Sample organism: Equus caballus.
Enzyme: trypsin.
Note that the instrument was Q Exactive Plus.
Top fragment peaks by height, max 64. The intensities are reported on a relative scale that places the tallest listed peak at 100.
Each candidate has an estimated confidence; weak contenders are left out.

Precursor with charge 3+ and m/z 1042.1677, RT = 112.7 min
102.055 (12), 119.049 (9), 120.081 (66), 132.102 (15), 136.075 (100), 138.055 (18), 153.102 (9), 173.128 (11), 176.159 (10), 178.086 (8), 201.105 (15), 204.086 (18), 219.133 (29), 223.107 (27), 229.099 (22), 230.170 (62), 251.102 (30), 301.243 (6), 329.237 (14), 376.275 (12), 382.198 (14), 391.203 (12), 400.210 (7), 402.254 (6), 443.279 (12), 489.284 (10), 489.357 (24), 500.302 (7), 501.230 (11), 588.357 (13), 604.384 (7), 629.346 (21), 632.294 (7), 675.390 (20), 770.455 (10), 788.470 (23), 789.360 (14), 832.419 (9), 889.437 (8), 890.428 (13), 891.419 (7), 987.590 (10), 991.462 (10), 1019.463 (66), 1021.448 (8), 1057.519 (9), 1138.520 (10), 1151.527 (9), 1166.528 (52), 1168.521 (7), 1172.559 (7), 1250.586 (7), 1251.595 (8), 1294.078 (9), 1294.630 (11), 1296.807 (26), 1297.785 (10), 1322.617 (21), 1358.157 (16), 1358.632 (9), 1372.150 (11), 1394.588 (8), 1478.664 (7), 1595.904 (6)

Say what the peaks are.
132.102 y(1), 219.133 y(2), 382.198 y(3), 329.237 b(1), 443.279 b(2), 500.302 b(3), 629.346 b(4), 890.428 b(6), 1019.463 b(7), 1166.528 b(8), 1322.617 b(19)++, 1372.150 b(20)++, 301.243 a(1), 201.105 int(PM-CO), 223.107 int(YS-CO), 229.099 int(PM), 251.102 int(YS), 588.357 int(K[+229.1629]TE), 102.055 Imm-E, 120.081 Imm-F, 136.075 Imm-Y, 230.170 tag ion

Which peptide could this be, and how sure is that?
1. [+229.1629]-VNGEC[+57.0215]TEFPMVFDK[+229.1629]TEEDGVYSL 99%

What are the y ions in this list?
y1, y2 and y3.

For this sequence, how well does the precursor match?
m/z calculated: 1042.1680. Resulting error: -0.3 ppm.

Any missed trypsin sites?
Cleavage was missed after K14, for a total of 1.